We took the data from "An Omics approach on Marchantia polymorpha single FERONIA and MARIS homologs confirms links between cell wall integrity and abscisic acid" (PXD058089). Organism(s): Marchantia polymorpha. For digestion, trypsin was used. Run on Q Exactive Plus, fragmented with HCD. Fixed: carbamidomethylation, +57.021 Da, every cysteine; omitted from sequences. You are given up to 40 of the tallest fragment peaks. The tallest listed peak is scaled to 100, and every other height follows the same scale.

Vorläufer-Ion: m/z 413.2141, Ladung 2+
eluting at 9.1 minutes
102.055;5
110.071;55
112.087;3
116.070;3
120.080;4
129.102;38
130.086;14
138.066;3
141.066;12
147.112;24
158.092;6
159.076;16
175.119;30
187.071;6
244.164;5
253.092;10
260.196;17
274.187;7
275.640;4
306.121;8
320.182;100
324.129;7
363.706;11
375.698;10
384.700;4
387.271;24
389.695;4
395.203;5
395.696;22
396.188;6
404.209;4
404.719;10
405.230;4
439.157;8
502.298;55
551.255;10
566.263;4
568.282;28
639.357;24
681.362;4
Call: GEHDIVR [confident]
Molecular formula: C34H56N12O12
Precursor mass error: -0.5 ppm
Bonds covered: 6 of 6
Neutral mass: 824.414 Da
Fragment annotation: 102.055 immonium E; 110.071 immonium H; 112.087 immonium R-NH3; 158.092 y1-NH3; 159.076 a2; 175.119 y1; 187.071 b2; 253.092 int(HD); 274.187 y2; 306.121 b3-H2O; 320.182 y5 2+; 324.129 b3; 375.698 y6-H2O 2+; 384.700 y6 2+; 387.271 y3; 404.209 precursor-H2O 2+; 439.157 b4; 502.298 y4; 639.357 y5